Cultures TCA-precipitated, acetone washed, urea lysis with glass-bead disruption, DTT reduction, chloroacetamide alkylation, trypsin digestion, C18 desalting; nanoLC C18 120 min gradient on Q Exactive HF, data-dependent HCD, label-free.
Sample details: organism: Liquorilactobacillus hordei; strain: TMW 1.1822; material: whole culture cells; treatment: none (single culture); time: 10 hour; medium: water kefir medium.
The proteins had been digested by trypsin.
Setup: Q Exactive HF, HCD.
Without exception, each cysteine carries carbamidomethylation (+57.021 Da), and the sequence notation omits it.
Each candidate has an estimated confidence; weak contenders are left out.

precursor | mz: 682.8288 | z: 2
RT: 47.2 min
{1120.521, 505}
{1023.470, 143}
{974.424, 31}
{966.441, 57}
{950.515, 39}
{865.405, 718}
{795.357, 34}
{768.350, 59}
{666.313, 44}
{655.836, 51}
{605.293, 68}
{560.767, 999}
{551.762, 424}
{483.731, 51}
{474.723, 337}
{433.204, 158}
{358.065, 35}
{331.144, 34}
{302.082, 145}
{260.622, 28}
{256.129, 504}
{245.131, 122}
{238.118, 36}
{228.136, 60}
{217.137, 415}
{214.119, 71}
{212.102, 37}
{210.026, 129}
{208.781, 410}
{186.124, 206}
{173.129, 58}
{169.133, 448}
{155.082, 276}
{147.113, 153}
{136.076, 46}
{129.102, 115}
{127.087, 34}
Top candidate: LMPGTPYSNQEK - confident, 99%
PTMs: none; Formula: C59H93N15O20S; Theoretical neutral mass: 1363.6442 Da; Explained intensity: 74%; Protein match: Peptide ABC transporter permease (BSQ49_01065, A0A3S6QRS2); Protein positions: 29-40
Annotated peaks: 127.09 is int. PG-28; 129.10 is y(1)-18; 136.08 is imm(Y); 147.11 is y(1); 155.08 is int. PG; 217.14 is a(2); 238.12 is int. PGT-18; 245.13 is b(2); 256.13 is int. PGT; 433.20 is y(7)^2+; 474.72 is y(8)-18^2+; 483.73 is y(8)^2+; 551.76 is y(10)-18^2+; 560.77 is y(10)^2+; 605.29 is y(5); 768.35 is y(6); 865.41 is y(7); 966.44 is y(8); 1023.47 is y(9); 1120.52 is y(10)